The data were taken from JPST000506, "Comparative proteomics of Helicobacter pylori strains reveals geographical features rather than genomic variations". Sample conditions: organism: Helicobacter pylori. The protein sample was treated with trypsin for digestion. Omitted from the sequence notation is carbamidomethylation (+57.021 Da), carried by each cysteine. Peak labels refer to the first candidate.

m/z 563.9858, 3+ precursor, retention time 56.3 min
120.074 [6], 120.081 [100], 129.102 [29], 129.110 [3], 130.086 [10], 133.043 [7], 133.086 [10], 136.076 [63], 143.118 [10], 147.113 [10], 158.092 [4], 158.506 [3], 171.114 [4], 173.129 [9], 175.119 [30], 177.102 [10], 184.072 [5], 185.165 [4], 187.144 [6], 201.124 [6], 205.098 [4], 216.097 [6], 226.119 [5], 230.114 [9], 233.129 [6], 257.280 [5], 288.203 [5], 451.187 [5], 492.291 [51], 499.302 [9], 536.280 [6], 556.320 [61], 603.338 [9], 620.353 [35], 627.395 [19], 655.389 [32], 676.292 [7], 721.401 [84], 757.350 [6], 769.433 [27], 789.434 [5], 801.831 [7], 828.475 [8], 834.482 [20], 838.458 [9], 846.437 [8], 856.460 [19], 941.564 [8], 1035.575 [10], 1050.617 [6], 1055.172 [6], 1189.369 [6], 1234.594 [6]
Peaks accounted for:
m/z 175.12: y1 +R
m/z 288.20: y2 +I
m/z 492.29: y4 +GF
m/z 620.35: y5 +Q
m/z 721.40: y6 +T
m/z 834.48: y7 +L
m/z 499.30: b4
m/z 556.32: b5 +G
m/z 655.39: b6 +V
m/z 769.43: b7 +N
m/z 856.46: b8 +S
m/z 158.09: y1-NH3
m/z 838.46: b8-H2O
m/z 627.40: a6
m/z 828.48: a8
m/z 173.13: int SL-CO
m/z 177.10: int GF-CO
m/z 201.12: int SL
m/z 205.10: int GF
m/z 230.11: int TQ
m/z 120.08: immonium F
Peptide call: RITQGVNSLTQGFIR (very strong)
Modifications: none | Monoisotopic mass: 1688.9322 Da | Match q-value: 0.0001 | Stretches of unproven order: R1-Q4, G12-F13